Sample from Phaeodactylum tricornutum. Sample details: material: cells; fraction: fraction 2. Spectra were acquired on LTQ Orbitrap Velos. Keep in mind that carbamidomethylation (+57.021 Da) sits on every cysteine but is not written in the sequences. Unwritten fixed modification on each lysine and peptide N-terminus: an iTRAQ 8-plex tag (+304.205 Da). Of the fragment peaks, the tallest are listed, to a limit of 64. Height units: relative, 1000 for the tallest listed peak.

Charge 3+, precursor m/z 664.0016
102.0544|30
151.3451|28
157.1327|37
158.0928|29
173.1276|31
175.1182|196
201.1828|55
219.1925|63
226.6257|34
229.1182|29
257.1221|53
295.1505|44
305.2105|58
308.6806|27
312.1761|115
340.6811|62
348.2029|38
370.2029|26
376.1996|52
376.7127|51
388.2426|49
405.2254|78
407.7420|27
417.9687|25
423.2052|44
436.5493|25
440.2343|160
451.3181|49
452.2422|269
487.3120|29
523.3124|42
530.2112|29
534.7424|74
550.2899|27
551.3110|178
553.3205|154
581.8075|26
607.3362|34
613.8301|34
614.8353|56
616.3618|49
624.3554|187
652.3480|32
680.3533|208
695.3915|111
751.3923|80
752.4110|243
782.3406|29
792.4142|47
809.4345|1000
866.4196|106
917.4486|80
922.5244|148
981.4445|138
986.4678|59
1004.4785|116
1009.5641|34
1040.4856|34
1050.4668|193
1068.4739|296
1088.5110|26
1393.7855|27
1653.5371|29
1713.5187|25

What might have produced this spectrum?
M(+15.99)VEADDSLGGAAIQHR (confidence 99%)

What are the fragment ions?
[(175.1182, "y(1)"), (312.1761, "y(2)"), (440.2343, "y(3)"), (553.3205, "y(4)"), (624.3554, "y(5)"), (695.3915, "y(6)"), (348.2029, "y(6) 2+"), (752.4110, "y(7)"), (376.7127, "y(7) 2+"), (809.4345, "y(8)"), (405.2254, "y(8) 2+"), (922.5244, "y(9)"), (1009.5641, "y(10)"), (452.2422, "b(1)"), (551.3110, "b(2)"), (680.3533, "b(3)"), (751.3923, "b(4)"), (866.4196, "b(5)"), (981.4445, "b(6)"), (1068.4739, "b(7)"), (158.0928, "y(1)-NH3"), (295.1505, "y(2)-NH3"), (423.2052, "y(3)-NH3"), (607.3362, "y(5)-NH3"), (792.4142, "y(8)-NH3"), (487.3120, "b(2)-CH4SO"), (616.3618, "b(3)-CH4SO"), (917.4486, "b(6)-CH4SO"), (1004.4785, "b(7)-CH4SO"), (1050.4668, "b(7)-H2O"), (523.3124, "a(2)"), (1040.4856, "a(7)"), (229.1182, "int. VE"), (257.1221, "int. GGAA"), (102.0544, "E immonium"), (305.2105, "intact tag")]

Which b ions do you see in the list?
b1, b2, b3, b4, b5, b6 and b7.

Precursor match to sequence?
theoretical_mz=664.0037; error=-3.1 ppm.

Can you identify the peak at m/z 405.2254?
The peak at m/z 405.2254 is the ion y(8) 2+, which here means the last 8 residues (GGAAIQHR), charge 2+.

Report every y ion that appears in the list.
y1, y2, y3, y4, y5, y6, y7, y8, y9 and y10.